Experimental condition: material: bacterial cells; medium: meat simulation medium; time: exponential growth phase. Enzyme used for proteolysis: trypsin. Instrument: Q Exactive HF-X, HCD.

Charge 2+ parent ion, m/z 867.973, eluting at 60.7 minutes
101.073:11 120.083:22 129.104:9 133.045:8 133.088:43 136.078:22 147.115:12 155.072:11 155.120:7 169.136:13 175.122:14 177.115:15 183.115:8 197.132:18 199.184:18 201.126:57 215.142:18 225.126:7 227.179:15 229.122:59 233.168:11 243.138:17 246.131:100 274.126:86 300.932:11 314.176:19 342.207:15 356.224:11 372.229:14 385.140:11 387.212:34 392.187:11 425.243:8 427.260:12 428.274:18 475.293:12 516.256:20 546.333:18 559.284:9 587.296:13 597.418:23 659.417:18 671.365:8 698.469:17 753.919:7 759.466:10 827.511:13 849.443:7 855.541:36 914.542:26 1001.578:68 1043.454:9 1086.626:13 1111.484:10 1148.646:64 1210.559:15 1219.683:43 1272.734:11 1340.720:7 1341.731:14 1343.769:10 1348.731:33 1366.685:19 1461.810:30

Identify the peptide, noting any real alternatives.
C[+57.0215]ILEAFSSETPVLLR
How sure: 99%

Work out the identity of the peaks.
* 175.122 = y1
* 597.418 = y5
* 698.469 = y6
* 827.511 = y7
* 914.542 = y8
* 1001.578 = y9
* 1148.646 = y10
* 1219.683 = y11
* 1348.731 = y12
* 1461.810 = y13
* 274.126 = b2
* 387.212 = b3
* 516.256 = b4
* 587.296 = b5
* 133.045 = a1
* 246.131 = a2
* 169.136 = internal PV-CO
* 197.132 = internal PV
* 199.184 = internal IL-CO
* 215.142 = internal LE-CO
* 225.126 = internal LE-H2O
* 227.179 = internal IL
* 243.138 = internal LE
* 314.176 = internal LEA
* 356.224 = internal ILE
* 427.260 = internal ILEA
* 120.083 = immonium F

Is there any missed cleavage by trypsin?
Zero missed sites.

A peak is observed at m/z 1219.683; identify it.
Peak at m/z 1219.683, assigned y11: the last 11 residues (AFSSETPVLLR), charge 1+.